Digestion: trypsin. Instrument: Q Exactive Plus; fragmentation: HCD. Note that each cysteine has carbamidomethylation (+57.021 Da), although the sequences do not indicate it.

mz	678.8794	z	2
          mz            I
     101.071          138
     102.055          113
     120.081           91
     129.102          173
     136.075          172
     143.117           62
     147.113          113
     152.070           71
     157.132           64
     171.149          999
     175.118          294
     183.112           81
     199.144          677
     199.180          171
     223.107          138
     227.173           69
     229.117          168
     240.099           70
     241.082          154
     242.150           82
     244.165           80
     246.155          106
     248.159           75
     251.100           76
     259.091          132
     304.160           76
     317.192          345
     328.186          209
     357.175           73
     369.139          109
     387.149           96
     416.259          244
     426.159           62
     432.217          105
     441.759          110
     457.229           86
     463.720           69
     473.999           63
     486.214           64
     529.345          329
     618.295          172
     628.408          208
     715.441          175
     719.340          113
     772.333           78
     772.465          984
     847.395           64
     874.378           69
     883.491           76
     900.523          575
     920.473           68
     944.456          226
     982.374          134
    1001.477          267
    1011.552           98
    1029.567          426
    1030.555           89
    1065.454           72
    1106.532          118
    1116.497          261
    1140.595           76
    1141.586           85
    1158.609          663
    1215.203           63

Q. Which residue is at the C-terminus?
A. R = arginine.

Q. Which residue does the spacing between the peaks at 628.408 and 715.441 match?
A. The separation is 87.033, consistent with serine (S) at residue mass 87.032.

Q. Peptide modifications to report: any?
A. No, nothing to report.

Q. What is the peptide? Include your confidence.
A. VVEEQGSVLVAAR, probability 0.99

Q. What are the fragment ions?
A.
* 101.071 = imm(Q)
* 102.055 = imm(E)
* 171.149 = a2
* 175.118 = y1
* 199.144 = b2
* 229.117 = int VE
* 241.082 = int EE-H2O
* 246.155 = y2
* 259.091 = int EE
* 317.192 = y3
* 328.186 = b3
* 369.139 = int EEQ-H2O
* 387.149 = int EEQ
* 416.259 = y4
* 441.759 = y9-H2O++
* 457.229 = b4
* 529.345 = y5
* 628.408 = y6
* 715.441 = y7
* 772.465 = y8
* 883.491 = y9-NH3
* 900.523 = y9
* 1011.552 = y10-H2O
* 1029.567 = y10
* 1140.595 = y11-H2O
* 1141.586 = y11-NH3
* 1158.609 = y11
Probable co-eluting peptide: AGIDGPQTWQER (2+, m/z 679.33): b3 242.150, y2 304.160, b4 357.175, y3 432.217, y4 618.295, y5 719.340, y7 944.456, y8 1001.477, y9 1116.497